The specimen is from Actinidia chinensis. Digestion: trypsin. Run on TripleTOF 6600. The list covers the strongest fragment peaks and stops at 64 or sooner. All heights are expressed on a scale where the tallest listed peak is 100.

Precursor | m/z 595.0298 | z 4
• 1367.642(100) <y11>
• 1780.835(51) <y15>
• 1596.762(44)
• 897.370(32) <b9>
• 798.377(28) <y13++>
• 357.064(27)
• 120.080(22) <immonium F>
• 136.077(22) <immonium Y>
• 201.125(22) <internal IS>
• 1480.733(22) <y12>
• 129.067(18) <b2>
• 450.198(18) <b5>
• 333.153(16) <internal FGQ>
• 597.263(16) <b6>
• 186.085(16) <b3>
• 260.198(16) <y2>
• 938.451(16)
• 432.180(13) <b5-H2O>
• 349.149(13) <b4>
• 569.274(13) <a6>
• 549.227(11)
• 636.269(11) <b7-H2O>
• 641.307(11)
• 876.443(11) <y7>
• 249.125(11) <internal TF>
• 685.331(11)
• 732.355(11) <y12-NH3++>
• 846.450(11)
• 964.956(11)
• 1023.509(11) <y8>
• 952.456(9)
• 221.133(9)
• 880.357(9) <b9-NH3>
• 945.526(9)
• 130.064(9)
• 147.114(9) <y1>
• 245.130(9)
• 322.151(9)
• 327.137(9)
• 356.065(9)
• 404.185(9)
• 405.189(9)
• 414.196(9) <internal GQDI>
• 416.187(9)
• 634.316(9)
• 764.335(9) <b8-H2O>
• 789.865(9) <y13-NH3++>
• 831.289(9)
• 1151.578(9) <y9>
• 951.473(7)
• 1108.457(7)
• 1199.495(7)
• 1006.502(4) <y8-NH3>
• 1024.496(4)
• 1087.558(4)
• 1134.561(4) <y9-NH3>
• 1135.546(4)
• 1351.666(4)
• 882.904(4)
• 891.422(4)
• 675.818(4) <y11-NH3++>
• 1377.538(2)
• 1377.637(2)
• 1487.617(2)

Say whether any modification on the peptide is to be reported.
No, none to report.

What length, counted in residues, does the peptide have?
Its length is 21 residues.

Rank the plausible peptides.
- GAGYTFGQDISEQFNHNNHLK, 0.99